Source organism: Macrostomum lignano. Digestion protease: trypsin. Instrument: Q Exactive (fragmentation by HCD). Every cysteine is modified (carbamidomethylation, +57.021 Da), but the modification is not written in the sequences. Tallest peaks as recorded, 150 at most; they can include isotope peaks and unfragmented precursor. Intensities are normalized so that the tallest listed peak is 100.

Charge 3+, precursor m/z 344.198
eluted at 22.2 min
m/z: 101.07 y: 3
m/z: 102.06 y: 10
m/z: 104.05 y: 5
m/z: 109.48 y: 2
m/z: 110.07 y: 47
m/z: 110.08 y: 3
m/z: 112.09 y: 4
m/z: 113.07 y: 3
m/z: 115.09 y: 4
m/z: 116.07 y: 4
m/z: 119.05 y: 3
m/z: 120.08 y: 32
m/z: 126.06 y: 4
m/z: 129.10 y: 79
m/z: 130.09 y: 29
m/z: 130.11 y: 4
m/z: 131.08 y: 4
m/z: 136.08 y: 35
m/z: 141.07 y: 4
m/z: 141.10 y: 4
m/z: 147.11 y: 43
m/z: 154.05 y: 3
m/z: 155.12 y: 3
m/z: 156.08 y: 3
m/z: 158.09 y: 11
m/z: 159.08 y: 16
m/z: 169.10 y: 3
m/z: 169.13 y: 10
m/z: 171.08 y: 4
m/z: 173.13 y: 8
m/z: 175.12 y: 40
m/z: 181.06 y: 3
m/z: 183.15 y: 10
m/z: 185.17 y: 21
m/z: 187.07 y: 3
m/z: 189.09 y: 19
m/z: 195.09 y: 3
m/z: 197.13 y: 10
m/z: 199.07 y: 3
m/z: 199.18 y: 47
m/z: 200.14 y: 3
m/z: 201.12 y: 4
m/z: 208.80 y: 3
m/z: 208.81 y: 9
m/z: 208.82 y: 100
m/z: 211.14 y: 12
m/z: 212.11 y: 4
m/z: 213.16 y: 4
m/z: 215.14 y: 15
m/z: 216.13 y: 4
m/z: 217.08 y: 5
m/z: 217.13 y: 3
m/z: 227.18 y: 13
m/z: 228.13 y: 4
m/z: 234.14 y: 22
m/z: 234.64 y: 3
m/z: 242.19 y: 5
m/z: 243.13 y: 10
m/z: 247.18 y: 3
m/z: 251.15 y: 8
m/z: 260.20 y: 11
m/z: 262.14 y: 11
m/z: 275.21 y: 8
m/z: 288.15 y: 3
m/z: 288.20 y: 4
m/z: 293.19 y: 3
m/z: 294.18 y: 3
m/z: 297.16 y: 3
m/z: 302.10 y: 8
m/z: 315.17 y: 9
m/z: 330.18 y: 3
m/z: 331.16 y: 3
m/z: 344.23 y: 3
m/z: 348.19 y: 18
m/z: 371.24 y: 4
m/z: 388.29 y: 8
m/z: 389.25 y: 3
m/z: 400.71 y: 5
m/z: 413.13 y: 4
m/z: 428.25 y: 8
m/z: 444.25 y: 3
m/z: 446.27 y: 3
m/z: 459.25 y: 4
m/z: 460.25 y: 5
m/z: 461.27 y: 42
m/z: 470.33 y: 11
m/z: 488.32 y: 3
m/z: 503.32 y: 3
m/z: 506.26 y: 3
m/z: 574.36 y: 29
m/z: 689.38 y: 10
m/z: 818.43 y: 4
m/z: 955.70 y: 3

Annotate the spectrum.
y1 at 147.11 | y2 at 275.21 | y3 at 388.29 | y4 at 503.32 | y5 at 574.36 | y6 at 689.38 | y7 at 818.43 | b2 at 213.16 | y1-H2O at 129.10 | y1-NH3 at 130.09 | y7-H2O(2+) at 400.71 | a2 at 185.17 | imm E at 102.06 | y1-H2O iso1 at 130.11

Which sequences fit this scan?
VLEDADLKK, 99%

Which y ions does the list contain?
y1, y2, y3, y4, y5, y6 and y7.

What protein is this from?
Ski_Sno domain-containing protein (A0A1I8ISC1), residues 478 to 486 (shared; other genes: 8).

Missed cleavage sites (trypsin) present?
n = 1; after K8.

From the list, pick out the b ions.
b2.